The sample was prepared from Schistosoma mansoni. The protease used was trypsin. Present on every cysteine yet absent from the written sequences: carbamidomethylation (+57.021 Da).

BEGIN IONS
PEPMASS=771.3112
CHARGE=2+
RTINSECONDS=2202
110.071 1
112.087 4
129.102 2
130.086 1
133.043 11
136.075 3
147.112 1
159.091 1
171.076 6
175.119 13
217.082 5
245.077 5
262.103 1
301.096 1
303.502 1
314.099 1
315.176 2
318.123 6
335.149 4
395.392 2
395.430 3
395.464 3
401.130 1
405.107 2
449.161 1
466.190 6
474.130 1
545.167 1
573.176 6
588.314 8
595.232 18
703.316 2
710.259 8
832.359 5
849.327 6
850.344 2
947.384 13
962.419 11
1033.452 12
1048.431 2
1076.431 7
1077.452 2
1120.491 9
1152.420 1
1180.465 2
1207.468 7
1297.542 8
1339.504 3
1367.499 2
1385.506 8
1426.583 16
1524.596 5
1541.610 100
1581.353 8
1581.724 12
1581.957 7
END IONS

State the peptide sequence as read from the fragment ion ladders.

The neutral mass is 1540.608 Da for the 2+ precursor at m/z 771.3112.

y-ion series, C-terminus onward, starting at 19.018 (water plus a proton):
y1 175.119: +156.101 = R
y2 335.149: +160.030 = C(+57.02)
y3 466.190: +131.041 = M
y4 595.232: +129.042 = E
y5 710.259: +115.027 = D
y 1297.542: +587.283 = a gap that this step does not resolve
y 1426.583: +129.041 = E
Last y ion to MH+: 115.03 = D

Here is the b series, read from the N-terminus and starting from a proton (1.007):
b2 245.077: +244.070 = a mass that would fit D + E, or M(+15.99) + P
b3 405.107: +160.030 = C(+57.02)
b 832.359: +427.252 = a gap that this step does not resolve
b 947.384: +115.025 = D
b 1076.431: +129.047 = E
b 1207.468: +131.037 = M
b 1367.499: +160.031 = C(+57.02)
From the last b ion to the whole peptide (MH+ - H2O): 156.11 = R

These singly charged ions give only part of the sequence: DEC(427.252 Da)DEMCR.

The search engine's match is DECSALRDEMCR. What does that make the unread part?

SALR weighs 427.254, for the gap of 427.252.
Whole peptide: calculated 1540.607 Da, measured 1540.608.

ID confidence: high
Interpreted peaks:
112.087 imm. R-NH3
133.043 imm. C(cam)
175.119 y1
217.082 a2
245.077 b2
318.123 y2-NH3
335.149 y2
405.107 b3
449.161 y3-NH3
466.190 y3
474.130 b4-H2O
545.167 b5-H2O
595.232 y4
710.259 y5
832.359 b7
849.327 y6-NH3
947.384 b8
962.419 y7-NH3
1033.452 y8-NH3
1048.431 a9
1076.431 b9
1120.491 y9-NH3
1207.468 b10
1297.542 y10
1339.504 a11
1367.499 b11
1426.583 y11
1541.610 precursor